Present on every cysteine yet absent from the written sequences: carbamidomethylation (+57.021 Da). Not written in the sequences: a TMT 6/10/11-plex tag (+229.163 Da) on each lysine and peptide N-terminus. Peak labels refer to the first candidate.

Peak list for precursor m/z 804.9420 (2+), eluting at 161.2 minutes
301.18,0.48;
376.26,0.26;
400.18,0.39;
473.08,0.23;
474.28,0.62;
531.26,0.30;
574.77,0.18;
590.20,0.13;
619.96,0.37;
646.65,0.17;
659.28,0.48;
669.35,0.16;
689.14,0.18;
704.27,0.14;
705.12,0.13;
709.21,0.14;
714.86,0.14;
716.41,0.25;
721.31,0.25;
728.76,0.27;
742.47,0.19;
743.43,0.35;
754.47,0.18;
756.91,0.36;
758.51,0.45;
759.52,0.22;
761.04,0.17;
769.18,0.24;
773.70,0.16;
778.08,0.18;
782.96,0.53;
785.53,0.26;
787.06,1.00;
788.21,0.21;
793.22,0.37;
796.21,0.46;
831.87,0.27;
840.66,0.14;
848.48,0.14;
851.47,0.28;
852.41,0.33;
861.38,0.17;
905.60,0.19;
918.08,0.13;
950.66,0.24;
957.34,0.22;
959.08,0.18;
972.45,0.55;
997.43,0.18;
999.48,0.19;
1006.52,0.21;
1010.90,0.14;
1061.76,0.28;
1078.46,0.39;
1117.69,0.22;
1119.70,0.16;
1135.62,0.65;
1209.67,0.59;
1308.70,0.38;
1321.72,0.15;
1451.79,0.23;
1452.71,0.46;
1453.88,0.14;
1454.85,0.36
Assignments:
- y_3 +WLR, 474.28
- y_5 +TE, 704.27
- y_6 +F, 851.47
- y_7 +V, 950.66
- y_8 +Q, 1078.46
- y_9 +M, 1209.67
- y_10 +V, 1308.70
- b_1 +A, 301.18
- b_2 +V, 400.18
- b_3 +M, 531.26
- b_4 +Q, 659.28
- b_5 +V, 758.51
- b_6 +F, 905.60
- b_7 +T, 1006.52
- b_8 +E, 1135.62
- b_9 +W, 1321.72
- b_8-H2O, 1117.69
- precursor-H2O++, 796.21
- b_5 M+1, 759.52
Possible sequences: {"AVMQVFTEWLR": "99%"}
Mods: only the fixed ones; Error: -0.1 ppm; Explained intensity: 38%; Source protein: Integrator complex assembly factor BRAT1 (BRAT1, Q6PJG6); Taxon: Homo sapiens; Precursor neutral mass: 1607.869 Da

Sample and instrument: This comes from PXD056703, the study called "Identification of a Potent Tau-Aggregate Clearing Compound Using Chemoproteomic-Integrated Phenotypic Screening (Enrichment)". organism=Homo sapiens. Live SH-SY5Y cells treated with probe (5 µM) ± competitor (25 µM) 30 min; lysis, CuAAC click to biotin-azide, MeOH/CHCl3 precipitation, reduction/alkylation, streptavidin enrichment, on-bead trypsin digestion, TMT labelling, fractionation; Orbitrap Fusion Lumos. The sample: strain: SH-SY5Y; material: cell lysate; extract: streptavidin enrichment of probe-labelled proteins. Proteins were cut into peptides with trypsin. Tandem mass spectra were obtained on Orbitrap Fusion Lumos by means of CID fragmentation. Fragment m/z values are accurate only to about 0.5.